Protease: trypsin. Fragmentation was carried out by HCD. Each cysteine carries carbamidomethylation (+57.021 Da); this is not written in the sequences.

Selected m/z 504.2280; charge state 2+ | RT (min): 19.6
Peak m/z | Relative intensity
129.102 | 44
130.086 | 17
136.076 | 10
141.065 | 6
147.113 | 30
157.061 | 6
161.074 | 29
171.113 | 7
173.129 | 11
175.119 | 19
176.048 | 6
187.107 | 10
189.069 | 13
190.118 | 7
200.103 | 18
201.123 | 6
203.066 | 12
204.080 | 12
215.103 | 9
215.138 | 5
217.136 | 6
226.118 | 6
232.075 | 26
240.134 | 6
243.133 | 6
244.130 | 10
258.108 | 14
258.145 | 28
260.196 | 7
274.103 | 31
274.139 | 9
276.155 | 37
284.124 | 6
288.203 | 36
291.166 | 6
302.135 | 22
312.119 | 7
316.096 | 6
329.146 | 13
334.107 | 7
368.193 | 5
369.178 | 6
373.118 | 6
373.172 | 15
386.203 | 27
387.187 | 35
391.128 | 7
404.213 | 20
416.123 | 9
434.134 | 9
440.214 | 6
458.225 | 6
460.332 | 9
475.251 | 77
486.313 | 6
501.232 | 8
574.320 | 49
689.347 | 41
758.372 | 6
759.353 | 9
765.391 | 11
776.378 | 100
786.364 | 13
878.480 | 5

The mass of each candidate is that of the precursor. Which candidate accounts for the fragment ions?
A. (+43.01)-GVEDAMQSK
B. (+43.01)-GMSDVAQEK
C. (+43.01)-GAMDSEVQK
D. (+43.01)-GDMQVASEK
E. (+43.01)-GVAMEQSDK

The answer is B, (+43.01)-GMSDVAQEK.

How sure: 99%
Fragment ions: 147.113 is y(1), 276.155 is y(2), 404.213 is y(3), 475.251 is y(4), 574.320 is y(5), 689.347 is y(6), 776.378 is y(7), 232.075 is b(2), 434.134 is b(4), 129.102 is y(1)-H2O, 130.086 is y(1)-NH3, 258.145 is y(2)-H2O, 386.203 is y(3)-H2O, 387.187 is y(3)-NH3, 458.225 is y(4)-NH3, 758.372 is y(7)-H2O, 759.353 is y(7)-NH3, 416.123 is b(4)-H2O, 204.080 is a(2), 171.113 is int(VA), 187.107 is int(DV-CO), 200.103 is int(AQ), 203.066 is int(SD), 215.103 is int(DV), 258.108 is int(QE), 284.124 is int(SDV-H2O), 302.135 is int(SDV), 316.096 is int(MSD-H2O), 329.146 is int(AQE), 334.107 is int(MSD), 373.172 is int(SDVA)